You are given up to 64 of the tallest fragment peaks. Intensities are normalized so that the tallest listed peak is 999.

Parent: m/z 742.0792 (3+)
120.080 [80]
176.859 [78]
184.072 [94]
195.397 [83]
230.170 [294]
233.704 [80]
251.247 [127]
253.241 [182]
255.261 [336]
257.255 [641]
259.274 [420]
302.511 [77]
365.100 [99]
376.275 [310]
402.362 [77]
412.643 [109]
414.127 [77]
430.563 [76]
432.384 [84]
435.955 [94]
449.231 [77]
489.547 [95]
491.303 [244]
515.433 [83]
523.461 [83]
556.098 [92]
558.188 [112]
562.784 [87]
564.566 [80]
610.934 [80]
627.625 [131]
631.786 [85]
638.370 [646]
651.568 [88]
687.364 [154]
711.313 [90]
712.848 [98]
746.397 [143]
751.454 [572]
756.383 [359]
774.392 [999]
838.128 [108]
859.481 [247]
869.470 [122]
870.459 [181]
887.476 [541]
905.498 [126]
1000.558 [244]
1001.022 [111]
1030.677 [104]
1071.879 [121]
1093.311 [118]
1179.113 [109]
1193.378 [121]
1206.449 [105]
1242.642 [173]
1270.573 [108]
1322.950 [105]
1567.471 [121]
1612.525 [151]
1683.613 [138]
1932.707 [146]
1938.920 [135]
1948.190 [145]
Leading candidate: [TMT6plex]-AGQSNSIIDGSTLIFDK[TMT6plex]
How sure: 99%
Mods: a TMT 6/10/11-plex tag on the N-terminus and a TMT 6/10/11-plex tag on K17; Precursor error: +0.2 ppm; Share of listed intensity explained: 43%; Backbone bonds with an ion: 8 of 16; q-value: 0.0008
Fragment ions:
y1: 376.275
y2: 491.303
y3: 638.370
y4: 751.454
b5: 687.364
b6: 774.392
b7: 887.476
b8: 1000.558
b6-H2O: 756.383
b7-H2O: 869.470
a6: 746.397
a7: 859.481
F immonium: 120.080
intact tag: 230.170

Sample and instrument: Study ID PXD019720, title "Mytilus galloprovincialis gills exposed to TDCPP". Organism of origin: Mytilus galloprovincialis. Conditions of this sample: run type: fraction series; material: gills; mixed conditions: control, solvent control (acetone) and TDCPP 10 µg/L at 7 and 28 days; extract: high pH reversed-phase peptide fraction; fraction: fraction 5. enzyme=trypsin. MS/MS acquired on LTQ Orbitrap Elite.